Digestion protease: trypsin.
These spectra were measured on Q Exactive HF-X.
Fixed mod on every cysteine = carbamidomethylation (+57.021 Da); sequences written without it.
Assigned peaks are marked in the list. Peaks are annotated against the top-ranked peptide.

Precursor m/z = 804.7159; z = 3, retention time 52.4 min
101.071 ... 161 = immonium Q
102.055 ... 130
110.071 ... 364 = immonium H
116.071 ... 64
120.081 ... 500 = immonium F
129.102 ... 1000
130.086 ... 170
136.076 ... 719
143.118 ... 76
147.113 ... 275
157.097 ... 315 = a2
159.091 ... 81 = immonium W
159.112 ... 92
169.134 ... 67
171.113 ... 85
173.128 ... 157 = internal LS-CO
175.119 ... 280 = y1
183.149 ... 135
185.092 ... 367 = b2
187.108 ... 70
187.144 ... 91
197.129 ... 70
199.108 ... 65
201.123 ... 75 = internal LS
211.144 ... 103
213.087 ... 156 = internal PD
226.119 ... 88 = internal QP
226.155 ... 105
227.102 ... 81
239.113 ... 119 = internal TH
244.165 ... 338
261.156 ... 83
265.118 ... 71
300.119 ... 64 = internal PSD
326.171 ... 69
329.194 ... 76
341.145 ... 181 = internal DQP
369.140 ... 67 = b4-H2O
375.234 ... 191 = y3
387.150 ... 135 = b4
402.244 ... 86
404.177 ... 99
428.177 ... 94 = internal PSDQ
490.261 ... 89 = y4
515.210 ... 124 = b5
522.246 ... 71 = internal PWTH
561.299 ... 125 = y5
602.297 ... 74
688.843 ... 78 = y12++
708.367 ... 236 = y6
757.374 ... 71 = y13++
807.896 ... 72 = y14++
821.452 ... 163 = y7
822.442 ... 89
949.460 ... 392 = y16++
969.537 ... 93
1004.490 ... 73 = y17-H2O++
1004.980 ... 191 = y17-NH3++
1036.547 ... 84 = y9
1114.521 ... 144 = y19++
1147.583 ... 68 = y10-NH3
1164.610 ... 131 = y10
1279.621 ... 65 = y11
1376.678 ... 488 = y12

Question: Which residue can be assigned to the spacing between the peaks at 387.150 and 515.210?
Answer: Measured gap 128.060 versus residue mass 128.059: a match to glutamine (Q).

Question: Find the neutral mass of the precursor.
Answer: Using (m/z − 1.00728) × 3, the mass is 2411.126 Da.

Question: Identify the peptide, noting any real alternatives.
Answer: SPSDQPWTHPDQSQLFADLSR (prob. 99%)

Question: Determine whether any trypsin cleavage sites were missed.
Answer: Missed cleavages: none.

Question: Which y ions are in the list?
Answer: y1, y3, y4, y5, y6, y7, y9, y10, y11, y12, y13, y14, y16 and y19.

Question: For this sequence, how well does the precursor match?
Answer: +4.8 ppm, based on a calculated m/z of 804.7120.